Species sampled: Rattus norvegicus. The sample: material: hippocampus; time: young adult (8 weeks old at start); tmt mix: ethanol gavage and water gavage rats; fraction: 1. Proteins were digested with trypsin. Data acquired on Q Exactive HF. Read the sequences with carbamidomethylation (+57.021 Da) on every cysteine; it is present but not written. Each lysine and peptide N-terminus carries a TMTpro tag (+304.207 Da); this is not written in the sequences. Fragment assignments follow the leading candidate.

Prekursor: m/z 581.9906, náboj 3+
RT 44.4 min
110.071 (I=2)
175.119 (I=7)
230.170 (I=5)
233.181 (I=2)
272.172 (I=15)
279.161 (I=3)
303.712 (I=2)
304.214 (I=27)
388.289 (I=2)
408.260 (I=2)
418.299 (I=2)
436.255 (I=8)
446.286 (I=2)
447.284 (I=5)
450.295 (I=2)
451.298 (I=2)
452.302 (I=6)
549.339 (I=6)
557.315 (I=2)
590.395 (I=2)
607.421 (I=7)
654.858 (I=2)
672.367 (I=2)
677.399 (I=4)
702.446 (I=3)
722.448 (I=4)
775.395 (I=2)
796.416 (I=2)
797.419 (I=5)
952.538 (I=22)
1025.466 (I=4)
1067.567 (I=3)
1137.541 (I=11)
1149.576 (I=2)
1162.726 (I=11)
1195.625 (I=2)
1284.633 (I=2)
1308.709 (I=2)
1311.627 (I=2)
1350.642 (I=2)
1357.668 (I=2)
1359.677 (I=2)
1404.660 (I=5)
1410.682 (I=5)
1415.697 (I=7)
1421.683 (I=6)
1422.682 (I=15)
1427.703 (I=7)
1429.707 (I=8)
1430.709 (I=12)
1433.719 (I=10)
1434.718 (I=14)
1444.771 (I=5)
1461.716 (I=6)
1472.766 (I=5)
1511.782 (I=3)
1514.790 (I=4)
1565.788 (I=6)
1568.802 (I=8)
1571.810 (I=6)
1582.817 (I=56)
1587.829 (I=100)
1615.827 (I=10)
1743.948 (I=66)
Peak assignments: y1+ at 175.119; y2+ at 607.421; y2++ at 304.214; y3+ at 722.448; y5+ at 952.538; y6+ at 1067.567; y7+ at 1195.625; y8+ at 1308.709; y8++ at 654.858; b1+ at 436.255; b2+ at 549.339; b3+ at 677.399; b7+ at 1137.541; y2-NH3+ at 590.395; b4-NH3+ at 775.395; a1+ at 408.260; p+ at 1743.948
Match: MLQDTEDKR, high
Elemental formula: C61[13C]14H128N16[15N]4O24S
Theoretical neutral mass: 1742.9482 Da
Error: +1.0 ppm
Matched intensity: 31%
Bonds covered: 7 of 8
Observed mass: 1742.950 Da
Residues whose order the peaks leave open: T5-E6